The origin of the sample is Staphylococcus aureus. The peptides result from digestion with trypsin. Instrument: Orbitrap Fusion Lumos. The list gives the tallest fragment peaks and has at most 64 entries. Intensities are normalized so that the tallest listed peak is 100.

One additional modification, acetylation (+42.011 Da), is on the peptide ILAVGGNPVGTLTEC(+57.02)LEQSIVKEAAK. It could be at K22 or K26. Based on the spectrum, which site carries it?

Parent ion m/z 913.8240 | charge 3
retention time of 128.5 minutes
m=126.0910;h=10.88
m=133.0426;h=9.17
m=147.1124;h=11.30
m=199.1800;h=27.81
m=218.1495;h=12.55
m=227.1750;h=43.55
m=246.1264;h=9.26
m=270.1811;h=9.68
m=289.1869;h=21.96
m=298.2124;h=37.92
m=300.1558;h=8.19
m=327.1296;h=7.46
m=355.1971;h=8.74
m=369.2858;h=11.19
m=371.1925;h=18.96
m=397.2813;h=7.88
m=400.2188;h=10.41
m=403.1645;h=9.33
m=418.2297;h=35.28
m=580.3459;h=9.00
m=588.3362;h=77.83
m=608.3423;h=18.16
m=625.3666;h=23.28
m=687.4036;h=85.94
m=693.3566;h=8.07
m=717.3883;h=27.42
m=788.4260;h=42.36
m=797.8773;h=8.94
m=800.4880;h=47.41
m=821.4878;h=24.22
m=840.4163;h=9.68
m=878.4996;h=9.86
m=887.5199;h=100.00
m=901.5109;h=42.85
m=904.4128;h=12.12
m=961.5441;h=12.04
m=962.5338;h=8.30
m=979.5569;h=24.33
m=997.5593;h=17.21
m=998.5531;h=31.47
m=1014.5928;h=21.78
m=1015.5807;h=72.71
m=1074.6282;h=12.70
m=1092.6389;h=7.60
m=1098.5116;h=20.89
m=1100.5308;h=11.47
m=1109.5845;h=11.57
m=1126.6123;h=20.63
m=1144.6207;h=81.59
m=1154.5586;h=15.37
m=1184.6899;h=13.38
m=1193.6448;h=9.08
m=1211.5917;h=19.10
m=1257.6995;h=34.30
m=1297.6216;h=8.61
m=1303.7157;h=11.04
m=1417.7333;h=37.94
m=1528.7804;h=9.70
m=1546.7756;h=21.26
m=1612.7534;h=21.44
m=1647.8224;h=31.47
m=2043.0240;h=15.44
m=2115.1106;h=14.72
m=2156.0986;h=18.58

The site of modification is K22; the peptide is ILAVGGNPVGTLTEC(+57.02)LEQSIVK(+42.01)EAAK. Supporting ion data: y2 at 218.1495, y3 at 289.1869 and y4 at 418.2297. Fit: K22, not K26.

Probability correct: 0.90
Fragment annotation: immonium K(ac)-17 (126.0910); immonium C(cam) (133.0426); y1 (147.1124); a2 (199.1800); y2 (218.1495); b2 (227.1750); int. VK(+42.01) (270.1811); y3 (289.1869); b3 (298.2124); int. K(+42.01)E (300.1558); int. PVGT (355.1971); a4 (369.2858); int. LEQ (371.1925); b4 (397.2813); y4-18 (400.2188); int. EC(+57.02)L (403.1645); y4 (418.2297); y5 (588.3362); b7-17 (608.3423); b7 (625.3666); y6 (687.4036); y7 (800.4880); b9 (821.4878); y8 (887.5199); b11-18 (961.5441); b11-17 (962.5338); b11 (979.5569); y9-18 (997.5593); y9-17 (998.5531); y9 (1015.5807); b12-18 (1074.6282); b12 (1092.6389); y10-18 (1126.6123); y10 (1144.6207); y11 (1257.6995); y12 (1417.7333); y13-18 (1528.7804); y13 (1546.7756); y14 (1647.8224); y19 (2115.1106)